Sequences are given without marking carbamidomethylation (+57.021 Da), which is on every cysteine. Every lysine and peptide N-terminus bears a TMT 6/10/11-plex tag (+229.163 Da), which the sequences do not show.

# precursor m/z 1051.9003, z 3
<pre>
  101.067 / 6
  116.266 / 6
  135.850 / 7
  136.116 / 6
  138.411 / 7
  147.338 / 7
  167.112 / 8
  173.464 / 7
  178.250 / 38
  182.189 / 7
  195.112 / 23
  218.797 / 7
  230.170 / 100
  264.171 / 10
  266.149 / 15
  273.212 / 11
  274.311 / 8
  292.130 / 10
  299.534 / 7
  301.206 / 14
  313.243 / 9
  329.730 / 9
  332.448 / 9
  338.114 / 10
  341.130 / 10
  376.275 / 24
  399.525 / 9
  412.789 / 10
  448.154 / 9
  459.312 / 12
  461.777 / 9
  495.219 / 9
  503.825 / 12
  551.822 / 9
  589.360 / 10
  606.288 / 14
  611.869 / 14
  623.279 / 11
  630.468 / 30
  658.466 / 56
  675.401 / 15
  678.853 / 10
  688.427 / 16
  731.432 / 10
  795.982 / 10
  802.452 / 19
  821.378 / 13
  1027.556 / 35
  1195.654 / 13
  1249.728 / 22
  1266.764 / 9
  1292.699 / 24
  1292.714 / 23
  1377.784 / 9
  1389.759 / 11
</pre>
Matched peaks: 376.28 is y1; 678.85 is y10++; 301.21 is b1; 658.47 is b2; 503.83 is b6++; 1249.73 is b9; 1377.78 is b10; 802.45 is b12++; 459.31 is y2-CH4SO; 1027.56 is y7-CH4SO; 1195.65 is y9-CH4SO; 1292.70 is y10-CH4SO; 1389.76 is y11-CH4SO; 273.21 is a1; 630.47 is a2; 266.15 is internal-PPA; 495.22 is internal-PPGGGE; 606.29 is internal-PPAPQD; 230.17 is intact tag
Interpretation: AKPPPGGGEQEPPPPPAPQDVEM[Oxidation]K (strong)
Molecular formula: C132[13C]12H228N31[15N]3O42S | Theoretical neutral mass: 3152.6785 Da | Intensity explained: 53% | Cleavages seen: 8 of 23 | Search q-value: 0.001 | Source protein: 26S proteasome non-ATPase regulatory subunit 3 (PSMD3, O43242) | Stretches of unproven order: P3-G6, G7-E9, E11-P12, P15-M23

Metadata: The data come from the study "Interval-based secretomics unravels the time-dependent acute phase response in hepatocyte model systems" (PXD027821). The sample was taken from Homo sapiens. Experimental condition: material: secretome (cell culture supernatant). Enzyme: trypsin. Instrument of acquisition: Q Exactive.